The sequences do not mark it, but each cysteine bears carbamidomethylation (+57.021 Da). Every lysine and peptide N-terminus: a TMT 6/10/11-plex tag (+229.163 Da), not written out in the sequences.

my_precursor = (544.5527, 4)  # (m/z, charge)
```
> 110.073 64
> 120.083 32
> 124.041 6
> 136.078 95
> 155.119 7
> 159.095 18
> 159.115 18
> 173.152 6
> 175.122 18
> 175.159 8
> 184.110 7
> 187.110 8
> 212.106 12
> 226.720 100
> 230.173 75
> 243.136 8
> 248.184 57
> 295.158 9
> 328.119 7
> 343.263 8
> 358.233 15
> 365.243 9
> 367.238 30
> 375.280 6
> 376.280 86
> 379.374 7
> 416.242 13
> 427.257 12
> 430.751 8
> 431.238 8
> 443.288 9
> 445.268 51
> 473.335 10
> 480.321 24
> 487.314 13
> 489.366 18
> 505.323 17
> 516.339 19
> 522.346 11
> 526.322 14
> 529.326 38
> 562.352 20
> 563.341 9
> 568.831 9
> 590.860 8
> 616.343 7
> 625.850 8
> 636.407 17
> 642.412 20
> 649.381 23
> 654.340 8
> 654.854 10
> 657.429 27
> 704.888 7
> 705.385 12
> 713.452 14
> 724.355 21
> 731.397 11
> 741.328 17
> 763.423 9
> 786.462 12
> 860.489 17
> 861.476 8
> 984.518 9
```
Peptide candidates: {"QSVIEESVVDPNSGEK": "confident, 99%"}
Chemical formula: C87[13C]8H157N21[15N]2O34; Calculated monoisotopic mass: 2174.1472 Da; Precursor error: +15.8 ppm; Bonds covered: 10 of 15; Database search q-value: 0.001; Precursor neutral mass: 2174.182 Da
Ion assignments:
mz,ion
230.173,tag ion
358.233,b1
376.280,y1
427.257,b2-H2O
430.751,y6²⁺
445.268,b2
487.314,y2-H2O
505.323,y2
516.339,a3
526.322,b3-H2O
562.352,y3
649.381,y4
657.429,b4
763.423,y5
786.462,b5
860.489,y6
984.518,b7-H2O

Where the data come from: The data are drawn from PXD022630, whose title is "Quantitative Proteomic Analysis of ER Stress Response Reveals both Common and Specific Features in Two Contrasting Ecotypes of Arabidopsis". The sample is from Arabidopsis thaliana. Recorded for this sample: material: whole seedlings. Proteins were proteolysed with trypsin. Instrument and fragmentation method: Q Exactive, HCD.